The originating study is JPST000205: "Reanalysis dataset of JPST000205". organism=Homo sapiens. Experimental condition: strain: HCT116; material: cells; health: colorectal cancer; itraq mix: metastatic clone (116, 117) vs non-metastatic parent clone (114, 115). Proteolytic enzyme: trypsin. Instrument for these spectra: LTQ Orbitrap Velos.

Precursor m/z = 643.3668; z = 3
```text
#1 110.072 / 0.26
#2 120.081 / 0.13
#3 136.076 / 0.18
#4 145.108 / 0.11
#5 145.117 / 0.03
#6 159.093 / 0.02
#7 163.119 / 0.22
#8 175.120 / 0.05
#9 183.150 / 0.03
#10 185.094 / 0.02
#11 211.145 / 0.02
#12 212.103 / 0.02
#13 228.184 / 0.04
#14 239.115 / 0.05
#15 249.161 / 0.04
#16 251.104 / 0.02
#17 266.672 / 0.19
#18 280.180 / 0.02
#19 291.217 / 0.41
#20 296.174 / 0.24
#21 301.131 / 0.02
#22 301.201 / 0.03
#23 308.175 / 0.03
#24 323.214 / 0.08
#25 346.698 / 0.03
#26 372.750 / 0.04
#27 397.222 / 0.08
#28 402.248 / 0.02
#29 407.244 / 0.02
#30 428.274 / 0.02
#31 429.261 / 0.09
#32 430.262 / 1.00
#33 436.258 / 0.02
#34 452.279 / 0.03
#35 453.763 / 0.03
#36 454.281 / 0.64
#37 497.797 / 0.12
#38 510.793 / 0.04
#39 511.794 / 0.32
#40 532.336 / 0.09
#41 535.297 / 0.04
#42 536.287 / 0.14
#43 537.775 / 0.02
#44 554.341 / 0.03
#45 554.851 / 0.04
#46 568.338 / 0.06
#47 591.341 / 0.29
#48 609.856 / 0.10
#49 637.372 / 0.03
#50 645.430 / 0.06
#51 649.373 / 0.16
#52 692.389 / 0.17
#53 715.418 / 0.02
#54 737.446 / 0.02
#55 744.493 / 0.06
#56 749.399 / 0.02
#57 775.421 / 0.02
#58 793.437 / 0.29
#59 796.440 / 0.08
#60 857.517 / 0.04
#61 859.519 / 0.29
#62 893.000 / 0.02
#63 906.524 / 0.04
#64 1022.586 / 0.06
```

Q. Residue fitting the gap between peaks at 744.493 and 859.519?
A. The gap is 115.026, which matches aspartate (D), residue mass 115.027.

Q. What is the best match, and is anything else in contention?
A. (itraq4)-K(itraq4)DLVDYITTHYK(itraq4)
Confidence: 0.99

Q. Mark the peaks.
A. y1 = 291.22; y2 = 454.28; y3 = 591.34; y3^2 = 296.17; y4 = 692.39; y4^2 = 346.70; y5 = 793.44; y5^2 = 397.22; y6 = 906.52; y6^2 = 453.76; y7^2 = 535.30; b2 = 532.34; b2^2 = 266.67; b3^2 = 323.21; b4 = 744.49; b4^2 = 372.75; b5 = 859.52; b5^2 = 430.26; b6 = 1022.59; b6^2 = 511.79; b7^2 = 568.34; y5-H2O = 775.42; b8-H2O^2 = 609.86; parent-H2O^3 = 637.37; internal TH = 239.12; internal HY = 301.13; Imm-H = 110.07; Imm-Y = 136.08; cleaved tag = 145.11

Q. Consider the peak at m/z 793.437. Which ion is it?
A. The annotation at m/z 793.437 is y5, which stands for the last 5 residues (TTHYK), charge 1+.

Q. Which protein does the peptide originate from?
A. Mitochondrial-processing peptidase subunit beta (PMPCB, O75439), residues 224 to 235.

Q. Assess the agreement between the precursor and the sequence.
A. The error is +0.3 ppm relative to the theoretical m/z of 643.3666.

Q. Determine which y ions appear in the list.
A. y1, y2, y3, y4, y5, y6 and y7.